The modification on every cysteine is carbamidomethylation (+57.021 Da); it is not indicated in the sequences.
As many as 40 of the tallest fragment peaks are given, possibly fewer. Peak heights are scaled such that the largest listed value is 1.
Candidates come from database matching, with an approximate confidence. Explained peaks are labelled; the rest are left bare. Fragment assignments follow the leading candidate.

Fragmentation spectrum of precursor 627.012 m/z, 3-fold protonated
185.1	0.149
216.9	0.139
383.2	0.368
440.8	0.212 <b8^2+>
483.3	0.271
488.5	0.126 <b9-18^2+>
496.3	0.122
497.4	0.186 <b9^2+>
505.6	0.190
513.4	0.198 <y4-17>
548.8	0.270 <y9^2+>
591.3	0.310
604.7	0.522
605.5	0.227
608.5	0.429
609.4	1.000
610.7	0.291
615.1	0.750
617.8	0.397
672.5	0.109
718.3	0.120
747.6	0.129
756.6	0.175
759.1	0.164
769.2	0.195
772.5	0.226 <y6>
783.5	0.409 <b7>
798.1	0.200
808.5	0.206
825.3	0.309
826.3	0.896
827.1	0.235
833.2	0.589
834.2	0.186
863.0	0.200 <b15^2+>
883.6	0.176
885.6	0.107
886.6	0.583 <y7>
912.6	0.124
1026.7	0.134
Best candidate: VHTIMSNPLNIELYVK[+8.0142]
Match probability: 90%
Other possibilities: n/a
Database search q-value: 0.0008 | Protein: Alanine dehydrogenase 2 (ald2, Q931P7) | Location: 214-229 | Measured neutral mass: 1878.014 Da | Order taken from the database: V1-N7, I11-V15

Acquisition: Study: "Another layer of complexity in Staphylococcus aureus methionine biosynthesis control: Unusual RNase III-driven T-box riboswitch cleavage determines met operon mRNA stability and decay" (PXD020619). Source organism: Staphylococcus aureus subsp. aureus str. Newman. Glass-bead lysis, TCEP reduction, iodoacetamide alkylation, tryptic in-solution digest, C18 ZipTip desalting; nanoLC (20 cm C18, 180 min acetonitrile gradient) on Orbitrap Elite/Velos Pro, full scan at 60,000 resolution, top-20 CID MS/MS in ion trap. Conditions of this sample: strain: Newman; material: cells; medium: chemically defined medium without methionine; treatment: methionine addition after methionine deprivation; dose: 10 mM methionine. Cleaved with trypsin. Fragments were measured at unit resolution, so match them within 0.5 m/z.